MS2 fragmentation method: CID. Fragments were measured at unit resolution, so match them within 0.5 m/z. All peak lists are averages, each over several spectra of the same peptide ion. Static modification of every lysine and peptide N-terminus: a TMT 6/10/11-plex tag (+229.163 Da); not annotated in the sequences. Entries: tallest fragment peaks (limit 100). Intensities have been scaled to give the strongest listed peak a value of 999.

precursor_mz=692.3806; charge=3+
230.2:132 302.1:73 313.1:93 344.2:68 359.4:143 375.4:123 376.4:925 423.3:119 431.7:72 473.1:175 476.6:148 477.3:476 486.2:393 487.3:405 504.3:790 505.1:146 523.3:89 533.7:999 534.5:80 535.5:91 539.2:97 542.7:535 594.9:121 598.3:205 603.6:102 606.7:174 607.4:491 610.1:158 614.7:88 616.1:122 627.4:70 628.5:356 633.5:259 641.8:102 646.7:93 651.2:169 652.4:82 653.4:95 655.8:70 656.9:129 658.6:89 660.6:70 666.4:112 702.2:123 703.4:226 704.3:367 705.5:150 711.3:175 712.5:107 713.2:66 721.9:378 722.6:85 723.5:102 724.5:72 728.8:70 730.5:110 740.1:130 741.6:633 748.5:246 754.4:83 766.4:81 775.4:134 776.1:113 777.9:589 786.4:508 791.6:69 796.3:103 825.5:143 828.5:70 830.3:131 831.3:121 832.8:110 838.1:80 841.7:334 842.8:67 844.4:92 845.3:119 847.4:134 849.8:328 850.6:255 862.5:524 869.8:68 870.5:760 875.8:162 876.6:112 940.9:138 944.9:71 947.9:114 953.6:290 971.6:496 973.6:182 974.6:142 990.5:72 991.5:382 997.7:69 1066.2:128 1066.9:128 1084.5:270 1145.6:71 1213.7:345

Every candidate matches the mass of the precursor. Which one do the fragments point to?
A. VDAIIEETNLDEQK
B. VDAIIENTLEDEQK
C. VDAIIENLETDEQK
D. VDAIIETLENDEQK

(D)
The b and y ion matches total 11 for A, 10 for B, 10 for C and 15 for D.

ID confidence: 0.99
Interpreted peaks: 533.7 b8-H2O++, 376.4 y1, 504.3 y2, 870.5 b6, 741.6 b5, 542.7 b8++, 862.5 y5, 786.4 b12++, 971.6 b7, 607.4 b9++, 477.3 b7-H2O++, 487.3 a3, 486.2 b7++, 991.5 y6, 721.9 b11++, 628.5 b4, 1213.7 b9, 841.7 b13-H2O++, 953.6 b7-H2O, 633.5 y3, 748.5 y4, 598.3 b9-H2O++, 603.6 y8++, 844.4 y5-H2O, 431.7 y5++